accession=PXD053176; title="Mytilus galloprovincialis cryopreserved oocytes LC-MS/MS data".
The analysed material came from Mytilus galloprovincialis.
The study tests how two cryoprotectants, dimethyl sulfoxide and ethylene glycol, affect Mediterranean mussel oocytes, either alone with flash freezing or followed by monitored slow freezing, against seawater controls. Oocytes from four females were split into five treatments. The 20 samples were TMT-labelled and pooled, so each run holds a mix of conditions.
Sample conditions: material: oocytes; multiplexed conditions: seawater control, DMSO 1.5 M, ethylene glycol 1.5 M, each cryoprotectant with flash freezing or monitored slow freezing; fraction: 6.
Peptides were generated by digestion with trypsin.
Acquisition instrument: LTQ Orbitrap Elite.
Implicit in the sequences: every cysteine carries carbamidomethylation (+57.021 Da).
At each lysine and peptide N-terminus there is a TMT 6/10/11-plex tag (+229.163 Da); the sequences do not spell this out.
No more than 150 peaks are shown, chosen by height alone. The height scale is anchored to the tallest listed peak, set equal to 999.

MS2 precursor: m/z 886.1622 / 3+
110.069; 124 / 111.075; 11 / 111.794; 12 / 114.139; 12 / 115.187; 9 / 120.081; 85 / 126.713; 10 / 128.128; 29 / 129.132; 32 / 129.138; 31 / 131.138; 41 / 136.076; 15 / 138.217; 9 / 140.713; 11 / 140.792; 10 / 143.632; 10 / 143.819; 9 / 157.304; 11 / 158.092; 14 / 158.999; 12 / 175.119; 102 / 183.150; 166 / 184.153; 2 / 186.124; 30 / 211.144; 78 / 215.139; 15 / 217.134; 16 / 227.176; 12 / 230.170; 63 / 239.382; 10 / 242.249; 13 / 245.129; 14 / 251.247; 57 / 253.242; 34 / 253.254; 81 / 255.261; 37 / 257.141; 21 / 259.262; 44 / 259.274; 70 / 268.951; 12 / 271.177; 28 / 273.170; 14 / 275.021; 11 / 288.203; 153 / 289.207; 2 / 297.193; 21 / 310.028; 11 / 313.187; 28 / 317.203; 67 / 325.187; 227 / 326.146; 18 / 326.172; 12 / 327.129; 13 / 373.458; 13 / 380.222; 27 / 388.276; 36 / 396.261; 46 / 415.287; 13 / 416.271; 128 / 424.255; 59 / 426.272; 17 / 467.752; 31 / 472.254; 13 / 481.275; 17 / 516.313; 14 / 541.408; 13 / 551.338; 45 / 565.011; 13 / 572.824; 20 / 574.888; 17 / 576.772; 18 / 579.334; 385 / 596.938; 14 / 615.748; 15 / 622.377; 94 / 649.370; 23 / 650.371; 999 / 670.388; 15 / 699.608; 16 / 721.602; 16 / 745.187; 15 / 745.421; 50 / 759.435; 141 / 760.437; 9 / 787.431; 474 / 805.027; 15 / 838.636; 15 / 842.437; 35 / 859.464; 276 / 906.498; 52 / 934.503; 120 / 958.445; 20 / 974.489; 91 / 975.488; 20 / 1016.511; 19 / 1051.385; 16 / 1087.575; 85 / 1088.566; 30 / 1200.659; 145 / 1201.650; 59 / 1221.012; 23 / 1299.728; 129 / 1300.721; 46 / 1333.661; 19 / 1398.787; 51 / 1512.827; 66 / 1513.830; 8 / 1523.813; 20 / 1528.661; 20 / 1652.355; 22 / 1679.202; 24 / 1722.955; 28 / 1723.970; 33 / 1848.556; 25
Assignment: SVYAHFPINVVLLDNGTAVEIR 99%
Molecular formula: C119[13C]4H195N30[15N]O34
Share of listed intensity explained: 78%
Bond coverage: 17 of 21
Protein match: Large ribosomal subunit protein uL6 (MGAL_10B005528, A0A8B6D5A0)
Neutral mass: 2655.465 Da
Order taken from the database: P7-I8, G16-A18, V19-E20
Ions assigned: 175.12 (y1), 288.20 (y2), 516.31 (y4), 745.42 (y7), 859.46 (y8), 974.49 (y9), 1087.58 (y10), 1200.66 (y11), 1299.73 (y12), 1398.79 (y13), 1512.83 (y14), 317.20 (b1), 416.27 (b2), 579.33 (b3), 650.37 (b4), 787.43 (b5), 934.50 (b6), 467.75 (b6++), 572.82 (b8++), 158.09 (y1-NH3), 271.18 (y2-NH3), 670.39 (y6-H2O), 842.44 (y8-NH3), 388.28 (a2), 551.34 (a3), 622.38 (a4), 759.44 (a5), 183.15 (int. PI-CO), 211.14 (int. PI), 217.13 (int. FP-CO), 227.18 (int. LL), 245.13 (int. FP), 313.19 (int. NVV), 325.19 (int. PIN), 424.26 (int. PINV), 426.27 (int. INVV), 472.25 (int. FPIN), 110.07 (imm H), 120.08 (imm F), 136.08 (imm Y), 230.17 (intact tag), 128.13 (reporter), 129.13 (reporter), 129.14 (reporter), 131.14 (reporter), 184.15 (int. PI-CO 13C), 289.21 (y2 13C), 760.44 (a5 13C), 975.49 (y9 13C), 1300.72 (y12 13C), 1513.83 (y14 13C)